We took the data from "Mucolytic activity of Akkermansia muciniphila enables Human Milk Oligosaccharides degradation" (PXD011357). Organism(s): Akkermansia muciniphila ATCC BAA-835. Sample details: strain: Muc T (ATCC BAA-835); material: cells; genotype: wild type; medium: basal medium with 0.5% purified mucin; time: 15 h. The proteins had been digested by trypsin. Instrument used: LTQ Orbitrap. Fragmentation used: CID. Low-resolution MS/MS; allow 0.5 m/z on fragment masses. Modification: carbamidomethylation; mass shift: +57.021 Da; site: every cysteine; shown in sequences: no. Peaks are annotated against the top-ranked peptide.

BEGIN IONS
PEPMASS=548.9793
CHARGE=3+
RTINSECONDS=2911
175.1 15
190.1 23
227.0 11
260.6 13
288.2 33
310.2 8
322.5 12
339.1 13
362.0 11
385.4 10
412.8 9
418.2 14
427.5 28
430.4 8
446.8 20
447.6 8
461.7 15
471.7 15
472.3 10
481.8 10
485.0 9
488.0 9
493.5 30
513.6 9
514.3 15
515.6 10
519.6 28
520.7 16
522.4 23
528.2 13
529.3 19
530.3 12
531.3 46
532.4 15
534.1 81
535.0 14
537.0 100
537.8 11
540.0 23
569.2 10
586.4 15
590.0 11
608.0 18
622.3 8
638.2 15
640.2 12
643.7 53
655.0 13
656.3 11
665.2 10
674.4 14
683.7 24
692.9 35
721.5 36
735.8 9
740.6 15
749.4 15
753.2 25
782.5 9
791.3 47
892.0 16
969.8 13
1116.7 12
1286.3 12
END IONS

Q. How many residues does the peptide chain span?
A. The peptide is 16 residues long.

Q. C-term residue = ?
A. Residue: lysine (K).

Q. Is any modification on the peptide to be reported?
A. Negative.

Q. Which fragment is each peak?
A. 430.4 = y4, 529.3 = y5 +V, 791.3 = y7 +DF, 446.8 = y8 2+ +T, 674.4 = y13 2+, 640.2 = b7, 753.2 = b8 +L, 427.5 = b9 2+ +T, 485.0 = b10 2+ +D, 608.0 = b12 2+ +FV, 1286.3 = b13 +A, 643.7 = b13 2+

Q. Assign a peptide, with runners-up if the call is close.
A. VPTPTGSLTDFVAVLK (firm)

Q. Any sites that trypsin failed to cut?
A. No missed cleavages.

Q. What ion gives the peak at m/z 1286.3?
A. Peak m/z 1286.3 -> b13: the first 13 residues (VPTPTGSLTDFVA), charge 1+.